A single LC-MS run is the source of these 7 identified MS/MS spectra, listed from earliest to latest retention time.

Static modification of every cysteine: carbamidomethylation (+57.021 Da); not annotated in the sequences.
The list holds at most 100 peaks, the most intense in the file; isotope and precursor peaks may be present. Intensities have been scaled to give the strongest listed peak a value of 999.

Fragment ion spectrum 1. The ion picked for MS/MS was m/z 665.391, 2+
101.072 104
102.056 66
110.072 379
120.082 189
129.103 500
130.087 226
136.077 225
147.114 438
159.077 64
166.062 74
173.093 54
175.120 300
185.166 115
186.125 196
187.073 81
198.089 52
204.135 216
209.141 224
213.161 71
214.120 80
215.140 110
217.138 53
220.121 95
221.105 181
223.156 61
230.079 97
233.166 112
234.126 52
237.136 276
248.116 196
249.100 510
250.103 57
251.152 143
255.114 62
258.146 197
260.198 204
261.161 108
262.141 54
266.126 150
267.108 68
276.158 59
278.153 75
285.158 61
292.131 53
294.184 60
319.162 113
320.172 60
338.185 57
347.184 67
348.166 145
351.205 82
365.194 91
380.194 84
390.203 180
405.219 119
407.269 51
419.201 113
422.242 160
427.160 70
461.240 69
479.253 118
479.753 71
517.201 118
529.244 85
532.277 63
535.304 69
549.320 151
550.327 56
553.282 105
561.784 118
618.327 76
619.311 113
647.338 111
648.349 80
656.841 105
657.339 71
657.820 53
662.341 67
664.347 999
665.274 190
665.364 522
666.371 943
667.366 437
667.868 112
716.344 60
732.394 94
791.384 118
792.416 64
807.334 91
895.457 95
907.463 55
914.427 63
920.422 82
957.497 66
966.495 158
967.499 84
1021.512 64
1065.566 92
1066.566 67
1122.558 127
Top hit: LHEHQAIQILK
Probability correct: 0.99
Theoretical neutral mass: 1328.7565 Da; Intensity explained: 18%; Bond coverage: 7 of 10; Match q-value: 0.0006
Peak annotations:
mz,ion
101.07,Imm-Q
102.06,Imm-E
110.07,Imm-H
129.10,y1-H2O
130.09,y1-NH3
147.11,y1
223.16,a2
251.15,b2
260.20,y2
380.19,b3
407.27,y7²⁺
479.25,b8²⁺
479.75,b8²⁺+i
716.34,b6
957.50,b8
Probable co-eluting peptide: QHVAYLSAAADGK (2+, m/z 665.85): y2 204.14, b2 266.13, y3 319.16, b3 365.19, y4 390.20, y5 461.24, y6 532.28, y7 619.31, y8 732.39, y9 895.46, y10 966.50, y11 1065.57

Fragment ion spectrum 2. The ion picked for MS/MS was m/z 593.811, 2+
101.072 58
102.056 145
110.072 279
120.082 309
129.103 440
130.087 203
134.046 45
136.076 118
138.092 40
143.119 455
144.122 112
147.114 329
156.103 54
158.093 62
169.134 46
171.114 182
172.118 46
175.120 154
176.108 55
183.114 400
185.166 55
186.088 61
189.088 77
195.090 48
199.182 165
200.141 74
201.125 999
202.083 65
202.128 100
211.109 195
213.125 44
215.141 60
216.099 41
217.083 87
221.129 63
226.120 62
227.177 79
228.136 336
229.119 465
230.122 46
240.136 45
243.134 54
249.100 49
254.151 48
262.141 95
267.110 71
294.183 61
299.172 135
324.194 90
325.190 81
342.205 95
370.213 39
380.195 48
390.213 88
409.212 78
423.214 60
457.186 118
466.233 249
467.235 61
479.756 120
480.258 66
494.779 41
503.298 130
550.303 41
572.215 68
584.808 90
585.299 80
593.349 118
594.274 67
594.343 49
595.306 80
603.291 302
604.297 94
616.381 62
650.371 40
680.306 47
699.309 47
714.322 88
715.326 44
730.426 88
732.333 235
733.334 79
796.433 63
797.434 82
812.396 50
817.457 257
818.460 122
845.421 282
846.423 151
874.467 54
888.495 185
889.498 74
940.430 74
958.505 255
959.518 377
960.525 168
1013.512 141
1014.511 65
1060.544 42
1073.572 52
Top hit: EVLLEHGFDK
Probability correct: 0.99
Theoretical neutral mass: 1185.6030 Da; Intensity explained: 53%; Bond coverage: 8 of 9; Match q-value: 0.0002
Peak annotations:
mz,ion
102.06,a1
110.07,Imm-H
120.08,Imm-F
129.10,y1-H2O
130.09,y1-NH3
147.11,y1
195.09,HG internal
199.18,LL-CO internal
201.13,a2
202.13,a2+i
211.11,b2-H2O
215.14,LE-CO internal
227.18,LL internal
229.12,b2
230.12,b2+i
243.13,LE internal
249.10,EH-H2O internal
262.14,y2
267.11,EH internal
324.19,b3-H2O
342.21,b3
380.20,LEH internal
409.21,y3
423.21,y7²⁺
457.19,HGFD internal
466.23,y4
467.24,y4+i
479.76,y8²⁺
480.26,y8²⁺+i
584.81,p-H2O²⁺
585.30,p-NH3²⁺
603.29,y5
604.30,y5+i
714.32,y6-H2O
715.33,y6-H2O+i
732.33,y6
733.33,y6+i
845.42,y7
846.42,y7+i
958.51,y8
Probable co-eluting peptide: LNAASNLINTR (2+, m/z 593.83): y1 175.12, b2 228.14, b3 299.17, b4 370.21, y3 390.21, y4 503.30, y5 616.38, y6 730.43, y7 817.46, y8 888.50, y10 1073.57

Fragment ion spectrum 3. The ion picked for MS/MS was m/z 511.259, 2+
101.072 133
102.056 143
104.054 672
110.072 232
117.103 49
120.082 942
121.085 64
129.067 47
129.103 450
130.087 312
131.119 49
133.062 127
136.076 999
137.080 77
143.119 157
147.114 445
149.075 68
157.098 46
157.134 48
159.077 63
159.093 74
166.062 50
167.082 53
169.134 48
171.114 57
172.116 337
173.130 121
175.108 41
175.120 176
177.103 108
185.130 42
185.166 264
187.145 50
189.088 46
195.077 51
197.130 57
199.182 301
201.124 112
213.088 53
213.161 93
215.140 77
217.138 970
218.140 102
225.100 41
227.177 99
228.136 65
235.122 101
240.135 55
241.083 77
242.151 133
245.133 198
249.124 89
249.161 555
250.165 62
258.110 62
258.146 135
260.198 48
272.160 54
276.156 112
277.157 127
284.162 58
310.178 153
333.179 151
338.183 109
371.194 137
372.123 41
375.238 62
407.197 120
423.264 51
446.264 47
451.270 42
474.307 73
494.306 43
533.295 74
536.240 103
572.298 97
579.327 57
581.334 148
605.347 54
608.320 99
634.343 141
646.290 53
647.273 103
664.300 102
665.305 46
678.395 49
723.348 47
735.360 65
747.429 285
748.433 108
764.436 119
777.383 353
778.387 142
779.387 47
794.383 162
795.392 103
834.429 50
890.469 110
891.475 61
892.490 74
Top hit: MLLQEMEK
Probability correct: 0.99
Theoretical neutral mass: 1020.4984 Da; Intensity explained: 35%; Bond coverage: 7 of 7; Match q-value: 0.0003
Peak annotations:
mz,ion
101.07,Imm-Q
102.06,Imm-E
104.05,Imm-M
129.10,y1-H2O
130.09,y1-NH3
147.11,y1
217.14,a2
218.14,a2+i
245.13,b2
258.15,y2-H2O
276.16,y2
371.19,LQE internal
407.20,y3
536.24,y4
646.29,y5-H2O
647.27,y5-NH3
664.30,y5
665.31,y5+i
777.38,y6
778.39,y6+i
779.39,y6+2i
890.47,y7
891.48,y7+i

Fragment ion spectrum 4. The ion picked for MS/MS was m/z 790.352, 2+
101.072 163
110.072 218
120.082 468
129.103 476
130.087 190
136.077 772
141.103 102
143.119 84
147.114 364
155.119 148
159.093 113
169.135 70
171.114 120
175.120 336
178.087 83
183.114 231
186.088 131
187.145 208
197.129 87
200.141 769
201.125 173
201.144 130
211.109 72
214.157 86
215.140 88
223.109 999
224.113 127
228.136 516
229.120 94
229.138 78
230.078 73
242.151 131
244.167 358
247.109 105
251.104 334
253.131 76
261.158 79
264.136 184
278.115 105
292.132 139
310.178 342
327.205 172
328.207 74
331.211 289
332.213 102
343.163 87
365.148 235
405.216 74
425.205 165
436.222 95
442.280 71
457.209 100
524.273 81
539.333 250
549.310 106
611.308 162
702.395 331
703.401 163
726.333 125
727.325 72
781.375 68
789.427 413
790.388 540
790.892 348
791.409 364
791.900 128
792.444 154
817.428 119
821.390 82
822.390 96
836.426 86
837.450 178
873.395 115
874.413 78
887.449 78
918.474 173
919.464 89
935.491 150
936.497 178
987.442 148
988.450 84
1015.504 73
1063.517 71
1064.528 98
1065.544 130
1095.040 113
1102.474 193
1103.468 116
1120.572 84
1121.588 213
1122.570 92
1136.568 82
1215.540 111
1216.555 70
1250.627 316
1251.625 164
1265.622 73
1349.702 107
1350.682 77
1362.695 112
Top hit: SYNLDNFDSVDYK
Probability correct: 0.99
Theoretical neutral mass: 1578.6838 Da; Intensity explained: 31%; Bond coverage: 11 of 12; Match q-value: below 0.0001
Peak annotations:
mz,ion
120.08,Imm-F
129.10,y1-H2O
130.09,y1-NH3
136.08,Imm-Y
147.11,y1
223.11,a2
224.11,a2+i
251.10,b2
310.18,y2
343.16,NLD internal
365.15,b3
425.21,y3
457.21,NLDN internal
524.27,y4
611.31,y5
726.33,y6
873.40,y7
987.44,y8
988.45,y8+i
1102.47,y9
1103.47,y9+i

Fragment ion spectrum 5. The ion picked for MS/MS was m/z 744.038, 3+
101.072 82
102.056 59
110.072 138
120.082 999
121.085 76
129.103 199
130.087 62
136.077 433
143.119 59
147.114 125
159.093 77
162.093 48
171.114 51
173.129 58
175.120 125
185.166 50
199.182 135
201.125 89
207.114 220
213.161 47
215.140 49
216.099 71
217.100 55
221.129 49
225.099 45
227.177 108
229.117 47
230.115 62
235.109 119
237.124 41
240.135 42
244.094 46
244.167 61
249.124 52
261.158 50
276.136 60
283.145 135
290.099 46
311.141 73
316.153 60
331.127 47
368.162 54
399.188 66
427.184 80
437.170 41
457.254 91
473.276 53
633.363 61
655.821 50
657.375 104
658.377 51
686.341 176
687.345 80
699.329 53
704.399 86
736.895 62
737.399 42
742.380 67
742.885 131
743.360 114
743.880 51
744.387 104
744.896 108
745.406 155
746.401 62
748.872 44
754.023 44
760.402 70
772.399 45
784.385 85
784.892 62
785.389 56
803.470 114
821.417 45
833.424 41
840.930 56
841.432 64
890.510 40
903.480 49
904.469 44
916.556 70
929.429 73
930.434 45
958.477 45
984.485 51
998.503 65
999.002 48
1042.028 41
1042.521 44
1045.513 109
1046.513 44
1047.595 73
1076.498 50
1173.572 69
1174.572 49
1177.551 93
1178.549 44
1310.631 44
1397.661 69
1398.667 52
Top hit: FSSDLIAVSHQSWDSIGPQR
Probability correct: 0.99
Theoretical neutral mass: 2229.0814 Da; Intensity explained: 41%; Bond coverage: 15 of 19; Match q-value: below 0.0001
Peak annotations:
mz,ion
101.07,Imm-Q
110.07,Imm-H
120.08,Imm-F
121.09,Imm-F+i
159.09,Imm-W
175.12,y1
207.11,a2
217.10,b2-H2O
235.11,b2
290.10,SSD internal
316.15,SDL internal
437.17,b4
457.25,y4
655.82,y11²⁺
657.38,y6
658.38,y6+i
699.33,y12²⁺
748.87,y13²⁺
772.40,y7
784.39,y14²⁺
784.89,y14²⁺+i
785.39,y14²⁺+2i
840.93,y15²⁺
841.43,y15²⁺+i
958.48,y8
998.50,y18²⁺
999.00,y18²⁺+i
1042.03,y19²⁺
1042.52,y19²⁺+i
1045.51,y9
1046.51,y9+i
1173.57,y10
1174.57,y10+i
1310.63,y11
1397.66,y12
1398.67,y12+i

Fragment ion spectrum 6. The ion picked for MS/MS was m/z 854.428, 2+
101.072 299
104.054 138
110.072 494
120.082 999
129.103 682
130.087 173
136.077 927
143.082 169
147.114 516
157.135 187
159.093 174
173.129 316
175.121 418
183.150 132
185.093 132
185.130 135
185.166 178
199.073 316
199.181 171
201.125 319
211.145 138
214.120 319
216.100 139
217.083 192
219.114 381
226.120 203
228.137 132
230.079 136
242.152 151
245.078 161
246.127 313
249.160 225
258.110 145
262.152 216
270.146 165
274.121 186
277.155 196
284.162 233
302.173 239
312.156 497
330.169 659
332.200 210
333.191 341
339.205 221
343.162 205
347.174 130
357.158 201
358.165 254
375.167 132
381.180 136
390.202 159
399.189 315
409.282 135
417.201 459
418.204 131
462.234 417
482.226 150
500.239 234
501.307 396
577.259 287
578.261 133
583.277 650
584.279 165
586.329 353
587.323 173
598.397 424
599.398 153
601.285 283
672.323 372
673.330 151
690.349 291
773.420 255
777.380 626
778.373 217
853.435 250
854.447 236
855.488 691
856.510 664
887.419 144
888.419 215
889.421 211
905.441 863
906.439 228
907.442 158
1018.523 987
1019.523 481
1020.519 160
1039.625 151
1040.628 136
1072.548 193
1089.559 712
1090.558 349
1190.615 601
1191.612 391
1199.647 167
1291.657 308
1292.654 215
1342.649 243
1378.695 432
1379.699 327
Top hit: [Acetyl]-SSLSTTAIQSLDEASR
Probability correct: 0.99
Theoretical neutral mass: 1706.8323 Da; Intensity explained: 47%; Bond coverage: 13 of 15; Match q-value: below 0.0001
Peak annotations:
mz,ion
101.07,Imm-Q
175.12,y1
199.07,b2-H2O
217.08,b2
262.15,y2
302.17,a3
312.16,b3-H2O
330.17,b3
333.19,y3
358.17,LDE internal
399.19,b4-H2O
417.20,b4
418.20,b4+i
462.23,y4
500.24,b5-H2O
577.26,y5
578.26,y5+i
601.29,b6-H2O
672.32,b7-H2O
673.33,b7-H2O+i
690.35,y6
777.38,y7
887.42,y8-H2O
888.42,y8-NH3
889.42,y8-NH3+i
905.44,y8
906.44,y8+i
907.44,y8+2i
1018.52,b10
1019.52,b10+i
1020.52,b10+2i
1072.55,y10-NH3
1089.56,y10
1090.56,y10+i
1190.62,y11
1191.61,y11+i
1291.66,y12
1292.65,y12+i
1378.70,y13
1379.70,y13+i

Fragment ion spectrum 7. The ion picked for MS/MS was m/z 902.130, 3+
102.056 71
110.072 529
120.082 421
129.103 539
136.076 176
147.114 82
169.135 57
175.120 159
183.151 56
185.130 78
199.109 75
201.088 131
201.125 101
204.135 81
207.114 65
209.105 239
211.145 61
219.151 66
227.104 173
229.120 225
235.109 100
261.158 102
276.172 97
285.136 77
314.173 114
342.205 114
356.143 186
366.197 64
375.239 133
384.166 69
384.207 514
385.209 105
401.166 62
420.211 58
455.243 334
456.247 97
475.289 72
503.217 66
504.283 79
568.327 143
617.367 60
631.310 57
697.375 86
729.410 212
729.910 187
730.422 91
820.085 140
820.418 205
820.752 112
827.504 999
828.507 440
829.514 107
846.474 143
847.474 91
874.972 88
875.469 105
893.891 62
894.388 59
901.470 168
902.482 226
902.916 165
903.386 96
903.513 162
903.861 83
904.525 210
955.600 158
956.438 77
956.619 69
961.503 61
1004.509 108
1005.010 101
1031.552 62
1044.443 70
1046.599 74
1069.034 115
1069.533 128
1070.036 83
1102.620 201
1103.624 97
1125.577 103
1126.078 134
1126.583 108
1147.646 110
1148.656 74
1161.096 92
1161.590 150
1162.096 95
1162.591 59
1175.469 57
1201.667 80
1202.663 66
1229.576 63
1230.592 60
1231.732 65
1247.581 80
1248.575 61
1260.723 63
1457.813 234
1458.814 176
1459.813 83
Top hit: VFHAIESGDFGSPEEFKPLIESIR
Probability correct: 0.99
Theoretical neutral mass: 2703.3544 Da; Intensity explained: 64%; Bond coverage: 13 of 23; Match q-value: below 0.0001
Peak annotations:
mz,ion
102.06,Imm-E
110.07,Imm-H
120.08,Imm-F
175.12,y1
183.15,PL-CO internal
185.13,AI internal
199.11,PE-CO internal
201.13,SI internal
209.11,HA internal
211.15,PL internal
219.15,a2
227.10,PE internal
276.17,FK internal
285.14,FH internal
314.17,AIE internal
366.20,b3-H2O
375.24,y3
384.21,b3
385.21,b3+i
455.24,b4
456.25,b4+i
503.22,PEEF internal
504.28,y4
568.33,b5
617.37,y5
631.31,PEEFK internal
697.38,b6
729.41,y12²⁺
729.91,y12²⁺+i
820.09,y22³⁺
820.42,y22³⁺+i
820.75,y22³⁺+2i
827.50,y7
828.51,y7+i
829.51,y7+2i
874.97,y15²⁺
875.47,y15²⁺+i
955.60,y8
1004.51,y18²⁺
1005.01,y18²⁺+i
1069.03,y19²⁺
1069.53,y19²⁺+i
1070.04,y19²⁺+2i
1125.58,y20²⁺
1126.08,y20²⁺+i
1126.58,y20²⁺+2i
1161.10,y21²⁺
1161.59,y21²⁺+i
1162.10,y21²⁺+2i
1162.59,y21²⁺+3i
1229.58,b12-H2O
1247.58,b12
1248.58,b12+i
1457.81,y12
1458.81,y12+i
1459.81,y12+2i
Probable co-eluting peptide: VELAELTSIGNSLTINK (2+, m/z 901.50): y1 147.11, b2 229.12, y2 261.16, b3 342.21, y4 475.29, y8 846.47, y10 1046.60, y11 1147.65, y12 1260.72

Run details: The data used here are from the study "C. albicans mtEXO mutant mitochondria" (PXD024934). The sample analysed here came from Candida albicans. Recorded for this sample: material: isolated mitochondria; extract: FASP trypsin digest. Proteolysis: trypsin. Instrument and fragmentation method: LTQ Orbitrap Elite, HCD.